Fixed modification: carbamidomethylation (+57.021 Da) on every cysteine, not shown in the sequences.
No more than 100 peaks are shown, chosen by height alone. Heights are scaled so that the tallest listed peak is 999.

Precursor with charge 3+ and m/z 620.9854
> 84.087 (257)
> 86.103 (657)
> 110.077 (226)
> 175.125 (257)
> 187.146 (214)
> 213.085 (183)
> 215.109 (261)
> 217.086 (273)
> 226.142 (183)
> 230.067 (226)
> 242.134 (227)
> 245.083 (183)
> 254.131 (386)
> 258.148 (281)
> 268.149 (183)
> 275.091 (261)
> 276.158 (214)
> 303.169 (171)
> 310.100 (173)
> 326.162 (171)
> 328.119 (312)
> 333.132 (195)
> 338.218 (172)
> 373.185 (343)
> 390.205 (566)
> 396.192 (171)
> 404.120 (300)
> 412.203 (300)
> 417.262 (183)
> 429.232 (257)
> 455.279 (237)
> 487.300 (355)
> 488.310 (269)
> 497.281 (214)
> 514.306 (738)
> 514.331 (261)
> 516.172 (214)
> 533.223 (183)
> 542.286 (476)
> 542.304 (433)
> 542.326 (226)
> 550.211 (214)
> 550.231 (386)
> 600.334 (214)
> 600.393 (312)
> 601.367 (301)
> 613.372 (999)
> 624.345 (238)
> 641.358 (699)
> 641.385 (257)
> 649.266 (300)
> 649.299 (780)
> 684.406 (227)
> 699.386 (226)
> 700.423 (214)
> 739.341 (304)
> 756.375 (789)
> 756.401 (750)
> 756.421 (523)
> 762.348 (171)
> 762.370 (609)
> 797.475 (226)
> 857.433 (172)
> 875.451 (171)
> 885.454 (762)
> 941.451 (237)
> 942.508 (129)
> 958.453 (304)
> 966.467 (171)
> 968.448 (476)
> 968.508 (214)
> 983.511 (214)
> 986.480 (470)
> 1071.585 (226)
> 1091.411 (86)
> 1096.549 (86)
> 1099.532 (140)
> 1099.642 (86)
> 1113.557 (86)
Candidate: RNASLVDETLIVCNEK
Probability: 0.99
Error: -3.6 ppm
Backbone bonds with an ion: 11 of 15
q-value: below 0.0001
Neutral mass: 1859.934 Da
Order taken from the database: R1-S4, E15-K16
Peak identities:
- 276.158: y2
- 390.205: y3
- 550.231: y4
- 649.299: y5
- 762.370: y6
- 875.451: y7
- 429.232: b4
- 215.109: b4^2
- 542.304: b5
- 641.385: b6
- 756.401: b7
- 885.454: b8
- 986.480: b9
- 1099.532: b10
- 258.148: y2-18
- 373.185: y3-17
- 533.223: y4-17
- 857.433: y7-18
- 254.131: b2-17
- 412.203: b4-17
- 624.345: b6-17
- 968.508: b9-18
- 514.306: a5
- 613.372: a6
- 1071.585: a10
- 404.120: CNE internal

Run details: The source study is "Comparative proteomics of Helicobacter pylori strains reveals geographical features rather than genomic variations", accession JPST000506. Conditions of this sample: organism: Helicobacter pylori. Protein cleavage by trypsin.